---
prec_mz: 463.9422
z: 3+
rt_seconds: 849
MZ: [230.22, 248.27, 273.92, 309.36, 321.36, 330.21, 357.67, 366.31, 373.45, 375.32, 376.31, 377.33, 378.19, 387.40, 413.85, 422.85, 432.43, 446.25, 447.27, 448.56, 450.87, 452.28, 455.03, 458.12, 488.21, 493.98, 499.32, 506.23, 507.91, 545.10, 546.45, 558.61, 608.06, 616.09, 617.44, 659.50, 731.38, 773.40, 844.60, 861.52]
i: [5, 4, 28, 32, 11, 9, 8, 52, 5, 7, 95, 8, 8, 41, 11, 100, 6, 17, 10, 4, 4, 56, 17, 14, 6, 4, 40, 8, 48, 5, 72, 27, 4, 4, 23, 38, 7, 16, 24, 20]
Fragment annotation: 422.85 (b6 2+), 376.31 (y1), 546.45 (y2), 507.91 (b7 2+), 387.40 (b5 2+), 309.36 (y3 2+), 273.92 (y2 2+), 844.60 (b6), 617.44 (y3), 773.40 (b5), 413.85 (b6-H2O 2+), 378.19 (b5-H2O 2+), 377.33 (y1 iso1)
Peptide call: [TMT6plex]-MPSDLAK[Acetyl]K[TMT6plex] (0.75)

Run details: Species: Homo sapiens. The sample: material: cells; health: high grade serous ovarian cancer; extract: acetyl-lysine peptide enrichment (acetylome); multiplexed conditions: cell line pairs (platinum-sensitive and resistant), carboplatin 8 h, 24 h or vehicle, plus bridge channel. The digesting enzyme was trypsin. How were the spectra acquired? On Orbitrap Fusion, using CID. MS2 resolution: low (0.5 m/z tolerance).